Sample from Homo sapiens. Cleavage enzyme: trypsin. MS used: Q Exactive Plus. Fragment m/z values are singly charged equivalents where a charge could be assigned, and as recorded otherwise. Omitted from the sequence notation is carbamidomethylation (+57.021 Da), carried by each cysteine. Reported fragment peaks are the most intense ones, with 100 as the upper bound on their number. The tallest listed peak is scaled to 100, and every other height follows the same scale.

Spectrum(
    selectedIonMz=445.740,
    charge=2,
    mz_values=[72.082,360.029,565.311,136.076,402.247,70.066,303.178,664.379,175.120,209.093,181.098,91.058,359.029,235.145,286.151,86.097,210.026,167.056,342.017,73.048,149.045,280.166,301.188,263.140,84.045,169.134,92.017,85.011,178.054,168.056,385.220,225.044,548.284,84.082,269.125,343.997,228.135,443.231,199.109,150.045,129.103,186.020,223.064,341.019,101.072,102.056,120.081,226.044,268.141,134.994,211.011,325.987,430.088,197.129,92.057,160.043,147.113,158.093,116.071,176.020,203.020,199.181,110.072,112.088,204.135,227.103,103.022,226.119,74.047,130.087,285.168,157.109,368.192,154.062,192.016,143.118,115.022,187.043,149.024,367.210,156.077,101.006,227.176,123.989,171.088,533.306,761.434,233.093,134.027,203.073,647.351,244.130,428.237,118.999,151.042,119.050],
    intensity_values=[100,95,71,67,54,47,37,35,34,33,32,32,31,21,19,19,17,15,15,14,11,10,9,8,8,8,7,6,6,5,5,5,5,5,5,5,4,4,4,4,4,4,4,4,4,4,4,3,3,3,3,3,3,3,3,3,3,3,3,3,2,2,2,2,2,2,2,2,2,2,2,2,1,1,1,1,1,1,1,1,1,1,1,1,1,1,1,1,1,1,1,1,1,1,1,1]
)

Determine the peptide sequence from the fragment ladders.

The precursor ion (m/z 445.740, charge 2+) has a neutral mass of 889.465 Da.

y series, C-terminal end first, starting from the mass of water plus a proton (19.018):
y1 175.120: +156.102 = R
y2 303.178: +128.058 = Q
y3 402.247: +99.069 = V
y4 565.311: +163.064 = Y
y5 664.379: +99.068 = V
y6 761.434: +97.055 = P
Whole peptide (MH+) minus the last y ion: 129.04 = E

The peptide in the match is EPVYVQR, at 889.466 Da by calculation.

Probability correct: 99%
Explained peaks: 72.082 = Imm-V; 565.311 = y4; 136.076 = Imm-Y; 402.247 = y3; 70.066 = Imm-P; 303.178 = y2; 664.379 = y5; 175.120 = y1; 209.093 = b2-18; 235.145 = int(VY-28); 286.151 = y2-17; 263.140 = int(VY); 84.045 = Imm-E-18; 169.134 = int(PV-28); 385.220 = y3-17; 548.284 = y4-17; 228.135 = int(VQ); 199.109 = a2; 101.072 = Imm-Q; 102.056 = a1; 197.129 = int(PV); 158.093 = y1-17; 112.088 = Imm-R-17; 227.103 = b2; 285.168 = y2-18; 157.109 = y1-18; 761.434 = y6; 647.351 = y5-17